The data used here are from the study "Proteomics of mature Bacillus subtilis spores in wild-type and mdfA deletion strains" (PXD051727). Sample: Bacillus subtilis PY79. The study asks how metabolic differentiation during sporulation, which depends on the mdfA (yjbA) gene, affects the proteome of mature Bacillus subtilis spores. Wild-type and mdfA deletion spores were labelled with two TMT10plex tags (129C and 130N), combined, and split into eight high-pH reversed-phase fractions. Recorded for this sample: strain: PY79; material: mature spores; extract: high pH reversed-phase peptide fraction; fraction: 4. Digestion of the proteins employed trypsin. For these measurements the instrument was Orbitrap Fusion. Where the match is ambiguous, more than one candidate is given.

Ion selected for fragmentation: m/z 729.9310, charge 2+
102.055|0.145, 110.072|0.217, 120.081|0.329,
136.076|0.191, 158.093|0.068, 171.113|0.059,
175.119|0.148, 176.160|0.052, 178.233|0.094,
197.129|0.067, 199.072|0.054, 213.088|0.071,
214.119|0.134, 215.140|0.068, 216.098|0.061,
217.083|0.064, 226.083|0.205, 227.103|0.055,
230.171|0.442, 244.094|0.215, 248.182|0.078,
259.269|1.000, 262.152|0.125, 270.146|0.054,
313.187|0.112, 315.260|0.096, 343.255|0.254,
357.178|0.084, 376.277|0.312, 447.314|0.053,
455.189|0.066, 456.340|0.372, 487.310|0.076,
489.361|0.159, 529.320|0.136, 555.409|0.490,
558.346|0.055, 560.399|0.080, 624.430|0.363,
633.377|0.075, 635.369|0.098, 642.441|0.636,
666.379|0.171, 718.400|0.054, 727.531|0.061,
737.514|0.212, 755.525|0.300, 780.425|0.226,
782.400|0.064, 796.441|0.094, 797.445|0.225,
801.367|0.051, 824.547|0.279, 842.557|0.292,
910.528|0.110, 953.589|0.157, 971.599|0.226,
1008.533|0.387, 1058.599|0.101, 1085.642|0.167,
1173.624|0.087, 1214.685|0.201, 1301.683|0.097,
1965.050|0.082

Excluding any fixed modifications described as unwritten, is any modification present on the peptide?
Yes, the peptide has a TMT 6/10/11-plex tag on the N-terminus.

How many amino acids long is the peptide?
11 residues.

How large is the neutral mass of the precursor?
The neutral mass is 1457.847 Da, from (m/z − 1.00728) × 2.

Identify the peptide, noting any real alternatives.
[TMT6plex]-ILVSLSENEIL, strong, 90%

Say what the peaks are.
642.441 is b4, 555.409 is b3, 230.171 is tag ion, 456.340 is b2, 624.430 is b4-H2O, 755.525 is b5, 842.557 is b6, 824.547 is b6-H2O, 343.255 is b1, 971.599 is b7, 737.514 is b5-H2O, 1214.685 is b9, 1085.642 is b8, 953.589 is b7-H2O, 102.055 is immonium E, 315.260 is a1, 357.178 is internal-NEI, 727.531 is a5

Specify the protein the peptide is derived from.
Transcriptional repressor CcpN (ccpN, O34994), residues 202 to 212.

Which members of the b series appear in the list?
b1, b2, b3, b4, b5, b6, b7, b8 and b9.

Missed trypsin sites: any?
Count: 0.

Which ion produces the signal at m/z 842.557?
At m/z 842.557 the ion is b6, which denotes the first 6 residues (ILVSLS), charge 1+.